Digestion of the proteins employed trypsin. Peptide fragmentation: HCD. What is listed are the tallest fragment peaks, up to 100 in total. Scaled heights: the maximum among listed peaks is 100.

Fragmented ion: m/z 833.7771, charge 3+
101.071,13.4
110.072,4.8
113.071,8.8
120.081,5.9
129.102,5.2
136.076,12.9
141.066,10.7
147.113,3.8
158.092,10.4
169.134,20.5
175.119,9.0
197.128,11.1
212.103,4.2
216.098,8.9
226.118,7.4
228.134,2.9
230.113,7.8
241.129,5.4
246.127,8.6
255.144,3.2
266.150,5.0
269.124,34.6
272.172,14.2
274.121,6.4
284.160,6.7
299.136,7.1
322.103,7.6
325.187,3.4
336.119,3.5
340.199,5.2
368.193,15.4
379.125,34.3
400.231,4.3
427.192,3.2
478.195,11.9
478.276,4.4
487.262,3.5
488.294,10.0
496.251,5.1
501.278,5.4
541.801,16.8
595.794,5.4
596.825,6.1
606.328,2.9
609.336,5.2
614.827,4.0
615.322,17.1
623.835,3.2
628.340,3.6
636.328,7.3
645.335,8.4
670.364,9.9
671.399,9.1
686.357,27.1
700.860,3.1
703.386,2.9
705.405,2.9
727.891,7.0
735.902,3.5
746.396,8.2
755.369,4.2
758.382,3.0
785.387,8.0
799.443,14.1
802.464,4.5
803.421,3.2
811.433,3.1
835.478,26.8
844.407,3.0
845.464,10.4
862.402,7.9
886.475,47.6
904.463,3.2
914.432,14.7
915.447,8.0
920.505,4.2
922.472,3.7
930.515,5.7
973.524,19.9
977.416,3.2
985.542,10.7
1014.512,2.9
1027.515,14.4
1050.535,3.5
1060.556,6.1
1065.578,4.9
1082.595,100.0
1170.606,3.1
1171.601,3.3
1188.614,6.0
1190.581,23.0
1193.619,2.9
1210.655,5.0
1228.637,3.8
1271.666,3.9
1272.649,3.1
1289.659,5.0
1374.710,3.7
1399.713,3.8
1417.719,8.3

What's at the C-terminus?
R, that is, arginine.

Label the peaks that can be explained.
175.119: y1, 272.172: y2, 400.231: y3, 501.278: y4, 615.322: y5, 686.357: y6, 799.443: y7, 886.475: y8, 985.542: y9, 1082.595: y10, 541.801: y10 2+, 1210.655: y11, 141.066: b1, 269.124: b2, 368.193: b3, 496.251: b4, 609.336: b5, 746.396: b6, 845.464: b7, 973.524: b8, 487.262: b8 2+, 1060.556: b9, 1188.614: b10, 1289.659: b11, 645.335: b11 2+, 1417.719: b12, 158.092: y1-NH3, 255.144: y2-NH3, 1065.578: y10-NH3, 1193.619: y11-NH3, 596.825: y11-H2O 2+, 1170.606: b10-H2O, 636.328: b11-H2O 2+, 1399.713: b12-H2O, 113.071: a1, 241.129: a2, 340.199: a3, 169.134: internal PV-CO, 197.128: internal PV, 212.103: internal QT-H2O, 216.098: internal QS, 226.118: internal QP, 228.134: internal QV, 230.113: internal QT, 266.150: internal PVS-H2O, 284.160: internal PVS, 325.187: internal QPV, 478.276: internal VQLH, 101.071: immonium Q, 110.072: immonium H, 1171.601: b10-H2O isotope

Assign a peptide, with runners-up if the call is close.
(+43.01)-PQVQLHVQSQTQPVSLANTQPR, 99%